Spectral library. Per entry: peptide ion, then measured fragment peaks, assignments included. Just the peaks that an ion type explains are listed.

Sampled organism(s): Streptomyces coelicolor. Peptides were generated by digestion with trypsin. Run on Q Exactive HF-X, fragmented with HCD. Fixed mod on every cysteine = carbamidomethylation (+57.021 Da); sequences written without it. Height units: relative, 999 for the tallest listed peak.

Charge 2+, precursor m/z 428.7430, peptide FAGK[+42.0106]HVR
110.072	390	imm H
112.087	31	imm R-NH3
120.081	999	imm F
126.092	398	imm K(ac)-NH3
143.118	52	imm K(ac)
158.093	42	y1-NH3
175.119	294	y1
191.118	346	a2
219.113	112	b2
274.187	99	y2
291.178	45	y4 2+
299.172	36	internal-AGK[+42.0106]
308.171	35	internal-K[+42.0106]H
319.690	158	y5 2+
355.209	229	y6 2+
365.194	34	internal-GK[+42.0106]H
394.220	36	y3-NH3
411.246	207	y3
464.263	21	internal-GK[+42.0106]HV
581.354	43	y4
621.350	29	y5-NH3
638.373	590	y5
709.411	302	y6
P(correct): 99%

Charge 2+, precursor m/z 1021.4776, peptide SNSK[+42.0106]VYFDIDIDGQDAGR
126.091	999	imm K(ac)-NH3
136.075	55	imm Y
143.118	79	imm K(ac)
175.118	124	y1
202.082	240	b2
232.140	119	y2
240.134	307	internal-SK[+42.0106]-H2O
242.186	97	internal-K[+42.0106]V-CO
258.144	343	internal-SK[+42.0106]
263.138	38	internal-VY
270.180	97	internal-K[+42.0106]V
271.102	106	b3-H2O
289.111	110	b3
303.176	491	y3
339.201	103	internal-SK[+42.0106]V-H2O
354.176	46	internal-NSK[+42.0106]-H2O
357.213	248	internal-SK[+42.0106]V
372.186	70	internal-NSK[+42.0106]
418.203	129	y4
433.245	38	internal-K[+42.0106]VY
441.208	621	b4-H2O
459.218	317	b4
471.255	41	internal-NSK[+42.0106]V
530.295	75	a5
540.277	151	b5-H2O
541.265	127	b5-NH3
546.262	35	y5
558.287	231	b5
603.283	861	y6
703.337	51	b6-H2O
704.330	60	b6-NH3
718.310	307	y7
721.351	52	b6
831.394	402	y8
946.420	416	y9
1059.503	345	y10
1174.531	425	y11
1321.600	438	y12
1484.664	662	y13
1583.731	177	y14
P(correct): 99%

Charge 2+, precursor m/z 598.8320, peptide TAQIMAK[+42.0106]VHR
101.071	662	imm Q
104.053	69	imm M
110.071	220	imm H
126.091	946	imm K(ac)-NH3
143.118	45	imm K(ac)
145.097	317	a2
173.092	244	b2
175.119	355	y1
200.103	90	internal-AQ
214.154	165	internal-QI-CO
242.149	72	internal-QI
295.151	40	y2-NH3
301.150	392	b3
312.177	151	y2
386.240	47	a4
392.218	44	y6 2+
411.245	138	y3
414.232	79	b4
448.760	40	y7 2+
504.280	202	y8-NH3 2+
512.787	38	y8 2+
652.388	455	y5
766.400	55	y6-NH3
783.428	999	y6
896.512	485	y7
1007.545	67	y8-NH3
1024.564	147	y8
P(correct): 99%

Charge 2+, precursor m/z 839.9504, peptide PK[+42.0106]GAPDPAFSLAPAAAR
126.091	292	imm K(ac)-NH3
141.102	12	internal-AP-CO
143.117	16	imm K(ac)
169.097	30	internal-AP
175.119	72	y1
213.087	40	internal-PD
228.134	49	internal-K[+42.0106]G
240.170	197	a2
246.156	22	y2
268.165	483	b2
284.123	15	internal-APD
297.190	17	a3
299.171	151	internal-K[+42.0106]GA
316.165	17	internal-PAF
317.192	11	y3
325.186	543	b3
368.229	277	a4
381.175	25	internal-APDP
396.223	731	b4
465.280	11	a5
468.255	35	y5-NH3
485.282	231	y5
493.280	21	b5
528.246	22	internal-PDPAF
536.303	47	y11 2+
556.319	110	y6
562.298	19	b11 2+
587.319	23	internal-PAFSLA
608.303	217	b6
642.342	25	y13 2+
669.404	51	y7
756.435	141	y8
776.393	20	b8
903.505	98	y9
923.462	14	b9
974.539	30	y10
1053.582	13	y11-H2O
1054.575	18	y11-NH3
1071.593	999	y11
1186.617	39	y12
1194.617	12	b12
1266.649	14	y13-NH3
1283.673	532	y13
1354.709	33	y14
1355.706	36	y14 isotope
1411.731	217	y15
P(correct): 99%

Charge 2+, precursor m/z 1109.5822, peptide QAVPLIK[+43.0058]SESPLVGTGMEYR
136.076	90	imm Y
172.108	184	a2
175.119	195	y1
182.092	230	b2-H2O
183.076	76	b2-NH3
183.149	406	internal-PL-CO
200.103	750	b2
211.144	803	internal-PL
271.175	72	a3
281.160	239	b3-H2O
282.144	208	b3-NH3
285.191	73	internal-IK[+43.0058]
299.171	999	b3
324.228	420	internal-PLI
338.182	288	y2
367.235	89	internal-PLVG
379.198	230	b4-NH3
467.224	83	y3
491.298	70	b5-H2O
492.281	282	b5-NH3
495.329	276	internal-PLIK[+43.0058]
509.309	104	b5
605.369	137	b6-NH3
622.393	125	b6
655.286	184	y5
813.356	890	y7
912.423	243	y8
951.986	96	y17-NH3 2+
960.505	149	y17 2+
1079.574	354	b10-NH3
1122.560	891	y10
1209.594	563	y11
1338.634	289	y12
1425.667	752	y13
1579.745	163	y14-NH3
1596.769	198	y14
P(correct): 90%